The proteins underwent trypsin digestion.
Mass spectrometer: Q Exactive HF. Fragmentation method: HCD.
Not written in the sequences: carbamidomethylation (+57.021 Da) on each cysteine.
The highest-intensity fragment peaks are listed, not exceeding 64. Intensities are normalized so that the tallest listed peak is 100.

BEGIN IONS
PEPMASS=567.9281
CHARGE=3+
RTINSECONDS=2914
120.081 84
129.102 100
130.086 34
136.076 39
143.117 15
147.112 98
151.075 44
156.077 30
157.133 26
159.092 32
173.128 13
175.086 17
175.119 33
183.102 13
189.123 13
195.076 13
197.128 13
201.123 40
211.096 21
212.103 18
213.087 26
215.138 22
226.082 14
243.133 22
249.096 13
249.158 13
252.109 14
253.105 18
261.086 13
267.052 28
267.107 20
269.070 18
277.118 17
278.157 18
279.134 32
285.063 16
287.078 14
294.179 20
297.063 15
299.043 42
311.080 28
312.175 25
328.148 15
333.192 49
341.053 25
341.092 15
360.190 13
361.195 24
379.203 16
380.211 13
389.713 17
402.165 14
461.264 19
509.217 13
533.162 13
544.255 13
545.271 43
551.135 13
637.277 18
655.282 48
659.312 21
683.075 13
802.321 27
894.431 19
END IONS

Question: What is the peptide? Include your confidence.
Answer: {"EHIM[Oxidation]QM[Oxidation]LQNPDWK": 0.99}

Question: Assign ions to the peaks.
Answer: y(1)-H2O (129.102), y(1) (147.112), y(2) (333.192), b(5) (655.282), y(4) (545.271), y(1)-NH3 (130.086), imm(W) (159.092), b(6) (802.321), y(5) (659.312), b(2) (267.107), b(5)-H2O (637.277), b(5)^2+ (328.148), b(2)-H2O (249.096), b(4)-H2O (509.217)

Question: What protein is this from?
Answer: Importin-5 (IPO5, O00410), residues 361 to 373.

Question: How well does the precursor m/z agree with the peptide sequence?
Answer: Referenced to the computed m/z of 567.9290, the error is -1.5 ppm.

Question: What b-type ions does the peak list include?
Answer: b2, b5 and b6.

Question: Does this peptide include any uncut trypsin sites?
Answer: No missed cleavages.